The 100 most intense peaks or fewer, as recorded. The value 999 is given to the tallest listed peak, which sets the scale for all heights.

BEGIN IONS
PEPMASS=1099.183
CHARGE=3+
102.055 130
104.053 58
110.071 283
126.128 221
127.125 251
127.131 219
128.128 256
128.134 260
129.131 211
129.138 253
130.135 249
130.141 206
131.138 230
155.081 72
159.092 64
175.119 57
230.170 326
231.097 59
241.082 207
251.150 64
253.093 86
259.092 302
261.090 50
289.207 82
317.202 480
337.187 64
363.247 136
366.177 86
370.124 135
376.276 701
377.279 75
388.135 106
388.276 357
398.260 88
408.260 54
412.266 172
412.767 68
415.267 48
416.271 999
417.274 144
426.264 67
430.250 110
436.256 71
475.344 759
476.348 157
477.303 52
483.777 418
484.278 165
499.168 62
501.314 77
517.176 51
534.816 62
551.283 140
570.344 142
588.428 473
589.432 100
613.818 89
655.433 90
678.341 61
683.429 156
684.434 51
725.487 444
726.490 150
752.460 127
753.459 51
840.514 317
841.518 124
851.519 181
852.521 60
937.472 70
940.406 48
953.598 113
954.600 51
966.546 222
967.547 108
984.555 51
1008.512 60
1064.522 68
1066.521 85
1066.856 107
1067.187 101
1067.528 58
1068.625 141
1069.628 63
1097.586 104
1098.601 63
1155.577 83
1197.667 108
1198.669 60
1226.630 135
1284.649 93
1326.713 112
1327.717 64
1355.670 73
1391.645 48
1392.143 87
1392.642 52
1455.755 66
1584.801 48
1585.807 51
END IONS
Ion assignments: 376.276 y1, 475.344 y2, 588.428 y3, 725.487 y4, 363.247 y4²⁺, 840.514 y5, 953.598 y6, 477.303 y6²⁺, 1068.625 y7, 534.816 y7²⁺, 1197.667 y8, 1326.713 y9, 1455.755 y10, 1584.801 y11, 317.202 b1, 416.271 b2, 570.344 b4, 683.429 b5, 1064.522 b8, 1391.645 y22-H3PO4²⁺, 398.260 b2-H2O, 851.519 b7-H3PO4, 966.546 b8-H3PO4, 1226.630 b10-H3PO4, 1355.670 b11-H3PO4, 289.207 a1, 388.276 a2, 655.433 a5, 1066.521 precursor-H3PO4³⁺, 155.081 int. PG, 231.097 int. EE-CO, 241.082 int. EE-H2O, 251.150 int. HL, 253.093 int. DH, 259.092 int. EE, 261.090 int. ME, 366.177 int. IDH, 370.124 int. EEE-H2O, 388.135 int. EEE, 517.176 int. EEEE, 102.055 imm. E, 104.053 imm. M, 110.071 imm. H, 230.170 cleaved tag, 126.128 reporter, 127.125 reporter, 127.131 reporter, 128.128 reporter, 128.134 reporter, 129.131 reporter, 129.138 reporter, 130.135 reporter, 130.141 reporter, 131.138 reporter, 377.279 y1 iso1, 417.274 b2 iso1, 476.348 y2 iso1, 589.432 y3 iso1, 684.434 b5 iso1, 726.490 y4 iso1, 841.518 y5 iso1, 852.521 b7-H3PO4 iso1, 954.600 y6 iso1, 967.547 b8-H3PO4 iso1, 1066.856 precursor-H3PO4³⁺ iso1, 1067.187 precursor-H3PO4³⁺ iso2, 1067.528 precursor-H3PO4³⁺ iso3, 1069.628 y7 iso1, 1198.669 y8 iso1, 1327.717 y9 iso1, 1392.143 y22-H3PO4²⁺ iso1, 1392.642 y22-H3PO4²⁺ iso2, 1585.807 y11 iso1
Call: (tmt)-SVPGLS(ph)VDMEEEEEEEEDIDHLVK(tmt) (99%)
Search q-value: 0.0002 | Protein: Synaptotagmin-like protein 4 (Sytl4, A0A8I5ZMC6) | Location: 296-319

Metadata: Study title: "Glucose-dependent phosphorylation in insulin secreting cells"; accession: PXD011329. organism=Rattus norvegicus. Experimental condition: strain: INS-1E; material: cell lysate; medium: Krebs-Ringer bicarbonate HEPES buffer; extract: TiO2 phosphopeptide-enriched; multiplexed conditions: high glucose 16.7 mM and low glucose 2.5 mM at 5, 30 and 60 min. Digestion of the proteins employed trypsin. Spectra from LTQ Orbitrap Elite.